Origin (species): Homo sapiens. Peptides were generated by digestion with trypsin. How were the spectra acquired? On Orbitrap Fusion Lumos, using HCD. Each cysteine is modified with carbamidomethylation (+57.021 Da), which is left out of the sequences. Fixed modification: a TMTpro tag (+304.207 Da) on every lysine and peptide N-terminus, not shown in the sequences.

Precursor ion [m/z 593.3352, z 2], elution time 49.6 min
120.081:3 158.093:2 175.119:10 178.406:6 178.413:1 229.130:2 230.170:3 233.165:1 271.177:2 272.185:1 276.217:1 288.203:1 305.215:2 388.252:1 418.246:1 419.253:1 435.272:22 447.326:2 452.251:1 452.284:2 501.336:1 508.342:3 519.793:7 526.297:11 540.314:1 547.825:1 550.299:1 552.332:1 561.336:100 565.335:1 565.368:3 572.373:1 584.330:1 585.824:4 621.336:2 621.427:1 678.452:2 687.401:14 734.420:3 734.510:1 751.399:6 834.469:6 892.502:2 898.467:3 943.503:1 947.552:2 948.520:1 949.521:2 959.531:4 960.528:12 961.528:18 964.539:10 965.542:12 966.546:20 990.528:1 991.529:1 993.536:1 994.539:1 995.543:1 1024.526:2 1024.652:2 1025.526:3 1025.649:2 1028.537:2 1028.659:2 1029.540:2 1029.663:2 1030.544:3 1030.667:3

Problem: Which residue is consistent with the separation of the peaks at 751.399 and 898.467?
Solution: For a gap of 147.068, the match is phenylalanine (F), with residue mass 147.068.

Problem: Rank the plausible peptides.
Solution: M[Oxidation]LADFLR - highly likely, 85%; M[Oxidation]IADFLR - less likely, 15%
Leucine and isoleucine cannot be told apart here.

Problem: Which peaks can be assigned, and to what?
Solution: y1 +R = 175.119, y2 +L = 288.203, y3 +F = 435.272, y4 +D = 550.299, y5 +A = 621.336, y6 +L = 734.420, b1 +M[Oxidation] = 452.251, b2 +L = 565.335, b4 +AD = 751.399, b5 +F = 898.467, y1-NH3 = 158.093, y2-NH3 = 271.177, y3-NH3 = 418.246, b2-CH4SO = 501.336, b3-CH4SO = 572.373, b4-CH4SO = 687.401, b5-CH4SO = 834.469, b6-CH4SO = 947.552, b6-H2O = 993.536, parent-CH4SO(2+) = 561.336, parent-H2O(2+) = 584.330, immonium F = 120.081, intact tag = 305.215, b6-H2O M+1 = 994.539, b6-H2O M+2 = 995.543